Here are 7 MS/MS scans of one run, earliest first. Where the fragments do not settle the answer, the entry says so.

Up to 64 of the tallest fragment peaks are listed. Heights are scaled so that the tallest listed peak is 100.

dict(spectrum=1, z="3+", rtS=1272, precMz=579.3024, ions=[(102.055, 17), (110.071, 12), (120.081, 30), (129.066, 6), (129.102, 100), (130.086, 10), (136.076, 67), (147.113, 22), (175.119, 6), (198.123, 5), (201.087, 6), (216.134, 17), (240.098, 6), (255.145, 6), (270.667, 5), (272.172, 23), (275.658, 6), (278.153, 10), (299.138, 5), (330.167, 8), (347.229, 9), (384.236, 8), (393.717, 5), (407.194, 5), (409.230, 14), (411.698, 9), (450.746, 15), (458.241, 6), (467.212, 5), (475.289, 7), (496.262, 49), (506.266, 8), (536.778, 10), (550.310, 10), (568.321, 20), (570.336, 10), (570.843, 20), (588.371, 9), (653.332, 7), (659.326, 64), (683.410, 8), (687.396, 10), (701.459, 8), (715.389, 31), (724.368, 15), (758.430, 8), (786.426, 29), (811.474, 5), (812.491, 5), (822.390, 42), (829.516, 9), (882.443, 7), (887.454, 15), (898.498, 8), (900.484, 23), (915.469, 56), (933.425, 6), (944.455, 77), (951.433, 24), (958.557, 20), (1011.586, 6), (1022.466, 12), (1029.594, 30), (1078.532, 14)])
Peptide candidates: not identified
Seems to contain ions of: KAEQLLQSLK [z=2] - y1+ = 147.113, y3+ = 347.229, y4+ = 475.289, y5+ = 588.371, b6+ = 683.410, y6+ = 701.459, y7+ = 829.516, b8+ = 898.498, y8+ = 958.557, b9+ = 1011.586, y9+ = 1029.594

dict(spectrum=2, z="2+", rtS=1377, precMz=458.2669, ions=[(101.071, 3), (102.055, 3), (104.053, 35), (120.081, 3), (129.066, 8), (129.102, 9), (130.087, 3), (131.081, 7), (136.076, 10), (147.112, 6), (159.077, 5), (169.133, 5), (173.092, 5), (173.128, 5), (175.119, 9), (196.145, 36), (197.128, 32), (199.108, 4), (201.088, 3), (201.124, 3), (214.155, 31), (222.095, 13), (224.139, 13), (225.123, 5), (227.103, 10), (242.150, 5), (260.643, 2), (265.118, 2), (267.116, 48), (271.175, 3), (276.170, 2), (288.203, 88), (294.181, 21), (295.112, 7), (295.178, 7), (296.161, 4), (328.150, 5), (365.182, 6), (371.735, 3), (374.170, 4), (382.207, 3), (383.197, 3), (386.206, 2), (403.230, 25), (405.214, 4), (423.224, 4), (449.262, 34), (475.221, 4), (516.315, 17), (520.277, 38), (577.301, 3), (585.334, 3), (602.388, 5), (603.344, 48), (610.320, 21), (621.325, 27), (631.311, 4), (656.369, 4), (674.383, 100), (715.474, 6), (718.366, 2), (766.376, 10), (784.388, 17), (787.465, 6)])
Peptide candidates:
* QIASIDLR, near certain, 99%
What each peak is: a1+ = 101.071, int(AS-CO) = 131.081, int(AS) = 159.077, int(SI-CO) = 173.128, y1+ = 175.119, int(SI) = 201.124, a2+ = 214.155, b2-H2O+ = 224.139, b2-NH3+ = 225.123, b2+ = 242.150, y2-NH3+ = 271.175, y2+ = 288.203, b3-H2O+ = 295.178, b3-NH3+ = 296.161, b4-H2O+ = 382.207, b4-NH3+ = 383.197, y3-NH3+ = 386.206, y3+ = 403.230, prec-H2O++ = 449.262, y4+ = 516.315, y5-H2O+ = 585.334, y5+ = 603.344, b6-H2O+ = 610.320, y6-H2O+ = 656.369, y6+ = 674.383, y7+ = 787.465
Probable second peptide in the scan: MYTPEFK [z=2] - y1+ = 147.112, y2+ = 294.181, b2+ = 295.112, y3+ = 423.224, y4+ = 520.277, y5+ = 621.325, y6+ = 784.388

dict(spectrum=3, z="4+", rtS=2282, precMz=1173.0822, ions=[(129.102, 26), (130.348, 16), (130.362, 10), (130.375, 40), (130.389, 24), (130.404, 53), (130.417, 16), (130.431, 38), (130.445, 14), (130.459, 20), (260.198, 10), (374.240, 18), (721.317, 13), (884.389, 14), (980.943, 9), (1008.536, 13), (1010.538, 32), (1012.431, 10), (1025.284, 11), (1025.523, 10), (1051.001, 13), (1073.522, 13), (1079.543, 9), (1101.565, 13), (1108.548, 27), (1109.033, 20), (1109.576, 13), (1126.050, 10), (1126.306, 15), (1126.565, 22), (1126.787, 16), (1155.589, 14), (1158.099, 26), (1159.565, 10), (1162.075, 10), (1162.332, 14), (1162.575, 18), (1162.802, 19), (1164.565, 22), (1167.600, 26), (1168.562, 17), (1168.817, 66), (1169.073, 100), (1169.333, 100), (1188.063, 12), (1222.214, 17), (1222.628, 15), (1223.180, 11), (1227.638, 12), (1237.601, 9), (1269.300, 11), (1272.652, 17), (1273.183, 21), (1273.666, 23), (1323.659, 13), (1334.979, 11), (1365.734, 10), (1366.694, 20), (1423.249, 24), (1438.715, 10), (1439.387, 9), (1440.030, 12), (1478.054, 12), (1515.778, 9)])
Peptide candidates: no peptide assigned

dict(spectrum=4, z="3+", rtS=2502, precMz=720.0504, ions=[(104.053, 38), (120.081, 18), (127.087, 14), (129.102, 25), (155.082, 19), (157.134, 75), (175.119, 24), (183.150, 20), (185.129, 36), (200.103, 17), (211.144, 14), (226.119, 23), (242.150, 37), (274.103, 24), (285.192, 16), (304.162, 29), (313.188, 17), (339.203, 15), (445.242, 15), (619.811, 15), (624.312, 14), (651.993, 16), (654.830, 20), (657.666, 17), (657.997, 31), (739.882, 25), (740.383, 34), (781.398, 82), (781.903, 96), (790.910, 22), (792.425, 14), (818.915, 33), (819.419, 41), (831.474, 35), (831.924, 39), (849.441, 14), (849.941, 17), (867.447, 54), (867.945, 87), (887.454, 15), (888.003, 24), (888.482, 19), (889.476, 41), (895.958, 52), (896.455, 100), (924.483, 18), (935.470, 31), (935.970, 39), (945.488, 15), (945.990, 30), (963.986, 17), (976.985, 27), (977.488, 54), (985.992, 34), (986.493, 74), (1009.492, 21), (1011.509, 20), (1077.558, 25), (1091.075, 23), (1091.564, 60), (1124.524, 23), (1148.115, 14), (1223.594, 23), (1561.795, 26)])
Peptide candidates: not identified

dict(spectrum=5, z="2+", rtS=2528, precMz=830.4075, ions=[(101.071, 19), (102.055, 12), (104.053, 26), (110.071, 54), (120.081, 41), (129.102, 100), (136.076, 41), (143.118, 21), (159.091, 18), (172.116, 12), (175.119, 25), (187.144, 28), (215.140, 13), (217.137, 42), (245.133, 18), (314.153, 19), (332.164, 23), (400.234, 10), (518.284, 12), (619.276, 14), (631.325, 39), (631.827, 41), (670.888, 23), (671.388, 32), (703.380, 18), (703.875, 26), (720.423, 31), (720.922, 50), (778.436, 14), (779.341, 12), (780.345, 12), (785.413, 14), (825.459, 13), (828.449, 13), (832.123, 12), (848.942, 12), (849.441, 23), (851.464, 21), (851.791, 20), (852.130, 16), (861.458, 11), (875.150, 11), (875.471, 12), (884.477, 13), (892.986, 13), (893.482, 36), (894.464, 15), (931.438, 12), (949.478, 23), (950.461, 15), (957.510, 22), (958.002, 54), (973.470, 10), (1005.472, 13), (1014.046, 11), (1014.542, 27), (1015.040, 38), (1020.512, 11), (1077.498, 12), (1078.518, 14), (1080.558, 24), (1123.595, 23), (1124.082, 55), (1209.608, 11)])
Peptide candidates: unknown

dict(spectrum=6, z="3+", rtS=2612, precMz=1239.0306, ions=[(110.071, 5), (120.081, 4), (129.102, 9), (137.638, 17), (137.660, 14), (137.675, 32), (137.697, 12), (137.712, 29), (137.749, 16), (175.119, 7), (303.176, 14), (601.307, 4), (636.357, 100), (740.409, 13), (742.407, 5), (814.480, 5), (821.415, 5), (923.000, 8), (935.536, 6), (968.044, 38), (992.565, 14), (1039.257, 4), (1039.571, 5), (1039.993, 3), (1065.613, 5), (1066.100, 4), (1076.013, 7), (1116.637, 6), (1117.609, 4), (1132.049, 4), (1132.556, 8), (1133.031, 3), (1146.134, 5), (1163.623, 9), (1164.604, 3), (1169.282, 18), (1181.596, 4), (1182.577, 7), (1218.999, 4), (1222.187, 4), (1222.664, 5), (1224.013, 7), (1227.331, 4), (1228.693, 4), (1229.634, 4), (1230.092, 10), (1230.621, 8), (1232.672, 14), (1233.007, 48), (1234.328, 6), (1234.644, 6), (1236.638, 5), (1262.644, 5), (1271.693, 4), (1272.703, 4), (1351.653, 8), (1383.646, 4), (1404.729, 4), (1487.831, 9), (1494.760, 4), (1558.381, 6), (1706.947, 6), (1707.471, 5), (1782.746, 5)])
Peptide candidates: unassigned

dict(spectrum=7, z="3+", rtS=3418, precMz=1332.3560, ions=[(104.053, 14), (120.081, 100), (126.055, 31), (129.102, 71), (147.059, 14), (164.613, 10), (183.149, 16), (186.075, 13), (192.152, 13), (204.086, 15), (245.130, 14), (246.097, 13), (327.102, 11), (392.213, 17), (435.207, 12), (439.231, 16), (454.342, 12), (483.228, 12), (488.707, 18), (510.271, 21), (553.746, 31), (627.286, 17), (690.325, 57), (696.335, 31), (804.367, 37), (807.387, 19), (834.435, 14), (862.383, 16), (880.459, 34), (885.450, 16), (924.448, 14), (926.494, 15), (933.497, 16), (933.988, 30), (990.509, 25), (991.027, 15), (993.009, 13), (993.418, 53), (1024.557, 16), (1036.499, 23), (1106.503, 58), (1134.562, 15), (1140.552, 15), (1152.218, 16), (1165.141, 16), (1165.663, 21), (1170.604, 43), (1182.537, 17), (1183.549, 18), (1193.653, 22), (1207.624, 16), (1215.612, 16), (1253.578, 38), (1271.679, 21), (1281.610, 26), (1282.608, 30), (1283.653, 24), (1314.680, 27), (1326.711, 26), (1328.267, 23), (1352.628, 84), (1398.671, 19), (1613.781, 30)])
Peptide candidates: unknown

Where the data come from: Origin (species): Akkermansia muciniphila ATCC BAA-835. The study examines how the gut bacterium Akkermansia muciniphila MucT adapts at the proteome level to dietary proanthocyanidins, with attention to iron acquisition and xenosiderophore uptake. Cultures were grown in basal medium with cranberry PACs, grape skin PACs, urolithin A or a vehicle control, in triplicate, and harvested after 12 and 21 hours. Recorded for this sample: strain: MucT (ATCC BAA-835); material: cells; medium: basal medium; treatment: vehicle control; time: 21 h. Protein cleavage by trypsin. Acquisition: HCD on Orbitrap Exploris 480.